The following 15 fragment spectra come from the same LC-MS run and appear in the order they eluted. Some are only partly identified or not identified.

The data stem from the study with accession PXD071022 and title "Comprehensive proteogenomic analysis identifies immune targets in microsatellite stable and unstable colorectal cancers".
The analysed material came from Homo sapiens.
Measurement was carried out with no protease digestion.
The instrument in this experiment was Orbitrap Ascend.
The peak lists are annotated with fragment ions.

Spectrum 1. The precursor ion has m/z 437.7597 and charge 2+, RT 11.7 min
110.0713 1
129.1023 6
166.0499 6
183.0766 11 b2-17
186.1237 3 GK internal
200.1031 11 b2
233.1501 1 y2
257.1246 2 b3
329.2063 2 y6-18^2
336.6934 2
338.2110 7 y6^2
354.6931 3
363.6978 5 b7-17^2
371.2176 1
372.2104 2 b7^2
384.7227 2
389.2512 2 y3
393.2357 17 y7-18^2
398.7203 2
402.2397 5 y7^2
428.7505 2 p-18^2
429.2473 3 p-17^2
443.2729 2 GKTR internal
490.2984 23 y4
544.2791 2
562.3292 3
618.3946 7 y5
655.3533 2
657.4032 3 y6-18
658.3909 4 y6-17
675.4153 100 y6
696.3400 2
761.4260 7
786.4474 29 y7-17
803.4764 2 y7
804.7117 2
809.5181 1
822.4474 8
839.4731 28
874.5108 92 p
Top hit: AQGKTRTL, probability 99%
Bonds covered: 7 of 7

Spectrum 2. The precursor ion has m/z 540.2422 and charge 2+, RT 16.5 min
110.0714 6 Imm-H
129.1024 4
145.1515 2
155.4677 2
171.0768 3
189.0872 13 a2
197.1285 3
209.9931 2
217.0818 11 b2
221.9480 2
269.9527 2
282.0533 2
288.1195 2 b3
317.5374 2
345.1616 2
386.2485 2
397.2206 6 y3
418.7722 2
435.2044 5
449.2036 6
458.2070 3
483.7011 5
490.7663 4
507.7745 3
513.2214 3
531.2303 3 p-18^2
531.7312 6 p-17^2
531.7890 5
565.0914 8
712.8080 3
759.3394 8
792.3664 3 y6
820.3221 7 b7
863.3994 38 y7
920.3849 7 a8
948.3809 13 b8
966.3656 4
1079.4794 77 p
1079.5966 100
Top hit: SEAEEHHQL, probability 99%
Bonds covered: 5 of 8

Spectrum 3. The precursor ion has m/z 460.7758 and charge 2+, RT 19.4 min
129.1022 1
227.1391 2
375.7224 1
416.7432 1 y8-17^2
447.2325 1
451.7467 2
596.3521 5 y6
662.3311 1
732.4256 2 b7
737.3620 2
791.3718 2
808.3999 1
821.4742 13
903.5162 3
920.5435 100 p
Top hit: APRPGPRAV, probability 90%
Bonds covered: 2 of 8

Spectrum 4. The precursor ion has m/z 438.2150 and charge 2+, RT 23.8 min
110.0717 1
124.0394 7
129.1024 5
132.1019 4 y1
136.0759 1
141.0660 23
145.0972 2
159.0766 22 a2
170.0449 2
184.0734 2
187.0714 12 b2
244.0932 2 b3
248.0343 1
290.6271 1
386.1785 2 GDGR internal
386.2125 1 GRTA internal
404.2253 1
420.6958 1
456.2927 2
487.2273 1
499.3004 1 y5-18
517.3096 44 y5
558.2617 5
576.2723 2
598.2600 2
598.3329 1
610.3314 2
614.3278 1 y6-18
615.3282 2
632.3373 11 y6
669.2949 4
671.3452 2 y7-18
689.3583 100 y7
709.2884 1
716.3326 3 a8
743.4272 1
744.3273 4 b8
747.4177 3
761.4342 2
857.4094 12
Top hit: GEGDGRTAL, probability 99%
Bonds covered: 4 of 8

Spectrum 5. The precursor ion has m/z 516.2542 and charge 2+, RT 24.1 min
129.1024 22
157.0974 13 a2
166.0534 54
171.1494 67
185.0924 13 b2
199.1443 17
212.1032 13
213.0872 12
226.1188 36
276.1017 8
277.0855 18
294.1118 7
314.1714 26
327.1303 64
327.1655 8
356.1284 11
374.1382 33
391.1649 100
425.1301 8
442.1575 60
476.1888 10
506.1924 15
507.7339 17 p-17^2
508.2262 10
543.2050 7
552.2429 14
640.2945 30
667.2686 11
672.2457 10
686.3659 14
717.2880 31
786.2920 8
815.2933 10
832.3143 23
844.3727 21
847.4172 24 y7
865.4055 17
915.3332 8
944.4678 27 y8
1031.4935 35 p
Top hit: SPSQDQEKL, probability 90%
Bonds covered: 2 of 8
Likely interfering peptide: VVDPNDPQM[Oxidation] (2+), giving y1 166.05, b2 199.14, y2 294.11, b3 314.17, y3 391.16, y4 506.19, b6 640.29, y6 717.29, y7 832.31, b8 865.41

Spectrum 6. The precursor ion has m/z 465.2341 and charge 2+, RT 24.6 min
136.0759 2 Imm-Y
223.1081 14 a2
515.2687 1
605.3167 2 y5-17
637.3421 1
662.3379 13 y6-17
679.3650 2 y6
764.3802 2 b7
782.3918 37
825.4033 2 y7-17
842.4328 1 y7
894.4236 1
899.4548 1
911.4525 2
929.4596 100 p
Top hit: SYGSGRRF, probability 90%
Bonds covered: 3 of 7

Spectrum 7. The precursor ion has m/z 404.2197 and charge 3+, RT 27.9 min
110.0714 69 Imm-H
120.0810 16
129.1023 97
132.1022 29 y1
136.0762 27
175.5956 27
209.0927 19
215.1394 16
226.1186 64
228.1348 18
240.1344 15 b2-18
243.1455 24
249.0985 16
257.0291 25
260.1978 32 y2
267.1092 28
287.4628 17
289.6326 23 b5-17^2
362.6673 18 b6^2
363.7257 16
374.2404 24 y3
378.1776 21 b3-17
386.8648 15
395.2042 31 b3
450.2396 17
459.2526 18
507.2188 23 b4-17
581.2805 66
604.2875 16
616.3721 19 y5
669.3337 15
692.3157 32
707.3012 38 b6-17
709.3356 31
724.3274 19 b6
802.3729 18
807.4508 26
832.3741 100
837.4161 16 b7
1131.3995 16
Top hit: KEHEAEINKL, probability 99%
Bonds covered: 6 of 9

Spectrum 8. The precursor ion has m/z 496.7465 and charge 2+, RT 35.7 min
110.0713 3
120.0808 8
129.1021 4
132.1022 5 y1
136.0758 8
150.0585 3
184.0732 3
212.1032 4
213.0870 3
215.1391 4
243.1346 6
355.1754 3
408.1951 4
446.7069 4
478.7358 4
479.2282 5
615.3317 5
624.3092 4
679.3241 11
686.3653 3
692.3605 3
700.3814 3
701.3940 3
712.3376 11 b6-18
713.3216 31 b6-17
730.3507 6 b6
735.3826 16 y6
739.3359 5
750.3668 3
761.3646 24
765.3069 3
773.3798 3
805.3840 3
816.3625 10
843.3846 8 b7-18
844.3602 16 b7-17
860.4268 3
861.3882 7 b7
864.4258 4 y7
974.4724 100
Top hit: QETRTNML, probability 99%
Bonds covered: 4 of 7

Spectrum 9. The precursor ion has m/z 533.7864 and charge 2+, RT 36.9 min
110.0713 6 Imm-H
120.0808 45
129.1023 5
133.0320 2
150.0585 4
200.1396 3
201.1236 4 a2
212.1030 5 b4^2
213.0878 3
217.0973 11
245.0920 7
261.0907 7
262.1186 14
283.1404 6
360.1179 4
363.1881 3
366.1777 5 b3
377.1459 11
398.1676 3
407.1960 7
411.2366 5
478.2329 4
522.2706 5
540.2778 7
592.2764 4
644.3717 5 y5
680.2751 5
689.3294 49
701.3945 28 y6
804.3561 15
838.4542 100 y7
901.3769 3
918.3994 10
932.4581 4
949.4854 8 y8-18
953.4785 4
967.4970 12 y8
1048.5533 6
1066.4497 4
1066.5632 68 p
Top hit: VEHGNLREL, probability 99%
Bonds covered: 4 of 8
Likely interfering peptide: FNDPNAKEM (2+), giving y1 150.06, b2 262.12, b3 377.15, y3 407.20, y4 478.23, y5 592.28, y6 689.33, y7 804.36, y8 918.40

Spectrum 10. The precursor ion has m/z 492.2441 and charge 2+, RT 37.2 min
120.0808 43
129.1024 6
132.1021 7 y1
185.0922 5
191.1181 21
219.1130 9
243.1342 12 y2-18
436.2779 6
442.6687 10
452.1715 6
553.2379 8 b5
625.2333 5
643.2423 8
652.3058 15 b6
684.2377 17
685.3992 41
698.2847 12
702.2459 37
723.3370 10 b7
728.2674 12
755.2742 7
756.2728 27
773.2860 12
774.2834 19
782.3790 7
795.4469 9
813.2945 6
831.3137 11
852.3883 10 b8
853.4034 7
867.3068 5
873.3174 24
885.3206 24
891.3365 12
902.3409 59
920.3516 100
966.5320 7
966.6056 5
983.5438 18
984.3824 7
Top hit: AEHSQVAEL, probability 90%
Bonds covered: 4 of 8

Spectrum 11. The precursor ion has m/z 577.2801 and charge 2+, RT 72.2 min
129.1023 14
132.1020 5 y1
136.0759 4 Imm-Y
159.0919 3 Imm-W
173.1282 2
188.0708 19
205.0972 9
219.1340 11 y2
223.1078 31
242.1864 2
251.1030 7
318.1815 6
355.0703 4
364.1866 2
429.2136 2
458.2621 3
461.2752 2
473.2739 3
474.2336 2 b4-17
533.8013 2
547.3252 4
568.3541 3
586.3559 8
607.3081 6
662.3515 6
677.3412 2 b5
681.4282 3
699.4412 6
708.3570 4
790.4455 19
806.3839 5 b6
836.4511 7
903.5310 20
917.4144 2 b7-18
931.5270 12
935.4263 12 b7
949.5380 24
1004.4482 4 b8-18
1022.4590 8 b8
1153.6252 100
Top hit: KYAQWEESL, probability 99%
Bonds covered: 4 of 8
Likely interfering peptide: SYLKDTKLW (2+), giving y1 205.10, b2 251.10, y2 318.18, b3 364.19, y4 547.33, b5 607.31, y5 662.35, b6 708.36, y6 790.45, b7 836.45, y7 903.53, b8 949.54

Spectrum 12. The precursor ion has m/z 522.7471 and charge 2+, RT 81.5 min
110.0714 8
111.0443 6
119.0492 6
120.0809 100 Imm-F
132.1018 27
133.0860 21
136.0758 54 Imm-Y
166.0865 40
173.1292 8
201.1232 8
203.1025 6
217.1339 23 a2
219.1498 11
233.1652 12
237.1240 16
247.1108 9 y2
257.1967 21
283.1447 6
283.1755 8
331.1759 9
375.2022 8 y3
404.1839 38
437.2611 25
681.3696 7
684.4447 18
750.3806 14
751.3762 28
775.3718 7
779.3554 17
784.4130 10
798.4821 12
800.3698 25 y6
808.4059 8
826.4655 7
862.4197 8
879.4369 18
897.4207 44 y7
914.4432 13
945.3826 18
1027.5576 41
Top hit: FPFYDKPM, probability 95%
Bonds covered: 4 of 7

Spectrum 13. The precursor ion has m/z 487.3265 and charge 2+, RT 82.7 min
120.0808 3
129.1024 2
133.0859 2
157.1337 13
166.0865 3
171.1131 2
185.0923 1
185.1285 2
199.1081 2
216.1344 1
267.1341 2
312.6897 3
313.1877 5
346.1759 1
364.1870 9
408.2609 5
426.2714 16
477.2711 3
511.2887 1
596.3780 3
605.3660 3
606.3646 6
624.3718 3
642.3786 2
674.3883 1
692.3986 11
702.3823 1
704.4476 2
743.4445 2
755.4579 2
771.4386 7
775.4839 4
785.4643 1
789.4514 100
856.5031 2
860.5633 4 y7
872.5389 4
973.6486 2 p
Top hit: LPKLYVKL, probability 60% / anything else, probability 40%

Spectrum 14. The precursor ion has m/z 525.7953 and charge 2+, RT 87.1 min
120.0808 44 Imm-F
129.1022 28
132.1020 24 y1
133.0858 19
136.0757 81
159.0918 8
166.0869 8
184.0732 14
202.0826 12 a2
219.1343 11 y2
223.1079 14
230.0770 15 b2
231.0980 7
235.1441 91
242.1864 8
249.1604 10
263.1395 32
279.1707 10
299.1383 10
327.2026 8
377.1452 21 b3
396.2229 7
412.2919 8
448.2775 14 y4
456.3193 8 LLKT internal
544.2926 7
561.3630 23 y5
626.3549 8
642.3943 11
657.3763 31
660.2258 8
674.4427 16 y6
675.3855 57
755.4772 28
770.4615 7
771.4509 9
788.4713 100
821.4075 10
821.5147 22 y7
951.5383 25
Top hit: NDFLLKTSL, probability 99%
Bonds covered: 6 of 8

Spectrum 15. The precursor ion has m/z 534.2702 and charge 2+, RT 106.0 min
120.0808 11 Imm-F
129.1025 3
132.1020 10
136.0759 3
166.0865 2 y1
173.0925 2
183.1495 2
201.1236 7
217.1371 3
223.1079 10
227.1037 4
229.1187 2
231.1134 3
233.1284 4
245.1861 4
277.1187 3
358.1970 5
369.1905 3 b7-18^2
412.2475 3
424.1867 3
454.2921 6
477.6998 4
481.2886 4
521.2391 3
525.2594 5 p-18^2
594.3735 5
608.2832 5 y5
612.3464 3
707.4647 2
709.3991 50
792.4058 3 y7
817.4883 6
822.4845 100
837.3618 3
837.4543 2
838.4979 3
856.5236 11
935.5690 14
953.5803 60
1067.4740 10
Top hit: QFALASHFF, probability 90%
Bonds covered: 3 of 8